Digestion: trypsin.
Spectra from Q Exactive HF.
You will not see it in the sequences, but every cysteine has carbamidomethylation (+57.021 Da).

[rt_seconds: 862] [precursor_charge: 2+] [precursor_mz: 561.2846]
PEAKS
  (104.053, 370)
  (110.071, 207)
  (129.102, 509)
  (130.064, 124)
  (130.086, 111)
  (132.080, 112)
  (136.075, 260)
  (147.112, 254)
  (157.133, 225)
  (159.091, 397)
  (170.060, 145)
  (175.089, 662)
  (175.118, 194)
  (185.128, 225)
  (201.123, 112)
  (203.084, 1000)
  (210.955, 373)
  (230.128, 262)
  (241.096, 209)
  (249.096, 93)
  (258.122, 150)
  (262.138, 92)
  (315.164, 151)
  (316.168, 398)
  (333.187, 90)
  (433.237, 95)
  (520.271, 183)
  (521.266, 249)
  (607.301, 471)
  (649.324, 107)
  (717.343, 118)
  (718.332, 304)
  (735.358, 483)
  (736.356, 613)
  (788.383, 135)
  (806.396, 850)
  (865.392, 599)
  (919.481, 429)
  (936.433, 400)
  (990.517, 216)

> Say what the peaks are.
immonium M 104.053, y1-H2O 129.102, y1-NH3 130.086, y1 147.112, int AL-CO 157.133, a2 175.089, int AL 185.128, y2-NH3 201.123, b2 203.084, y3-NH3 315.164, b3 316.168, y4 433.237, y5 520.271, y6 607.301, y7-H2O 717.343, y7-NH3 718.332, y7 735.358, y8-H2O 788.383, y8 806.396, y9 919.481, y10 990.517

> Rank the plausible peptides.
MALAQSSTNAK
Confidence: 99%

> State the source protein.
Homer protein homolog 2-like isoform X1 (LOC116294609, A0A6P8HSD5, Actinia tenebrosa), residues 241 to 251.

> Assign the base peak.
That's b2 at m/z 203.084, in other words the first 2 residues (MA), charge 1+.

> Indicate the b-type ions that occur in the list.
b2 and b3.

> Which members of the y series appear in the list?
y1, y4, y5, y6, y7, y8, y9 and y10.